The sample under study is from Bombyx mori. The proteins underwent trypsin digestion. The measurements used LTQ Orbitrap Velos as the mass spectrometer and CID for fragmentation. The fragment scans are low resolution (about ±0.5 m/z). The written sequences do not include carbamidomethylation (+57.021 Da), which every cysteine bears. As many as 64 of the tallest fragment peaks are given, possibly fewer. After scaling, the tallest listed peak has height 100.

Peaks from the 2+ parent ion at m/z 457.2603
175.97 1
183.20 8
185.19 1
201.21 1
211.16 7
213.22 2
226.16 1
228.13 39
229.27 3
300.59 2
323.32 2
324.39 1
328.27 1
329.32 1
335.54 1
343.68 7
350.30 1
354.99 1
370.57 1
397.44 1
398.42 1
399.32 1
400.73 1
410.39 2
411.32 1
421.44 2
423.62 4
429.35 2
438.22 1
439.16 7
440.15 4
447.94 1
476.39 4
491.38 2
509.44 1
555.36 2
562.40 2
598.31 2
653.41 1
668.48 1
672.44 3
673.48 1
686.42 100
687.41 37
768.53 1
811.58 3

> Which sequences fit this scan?
LNPLTNNK [0.95]

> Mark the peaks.
476.39 is y(4); 686.42 is y(6); 343.68 is y(6) 2+; 228.13 is b(2); 211.16 is b(2)-NH3; 410.39 is a(4); 687.41 is y(6) isotope

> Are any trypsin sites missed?
Count: 0.

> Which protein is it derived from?
Large ribosomal subunit protein uL4 C-terminal domain-containing protein (692659, A0A8R2C6L3), residues 319 to 326 (other genes whose proteins hold it: 1).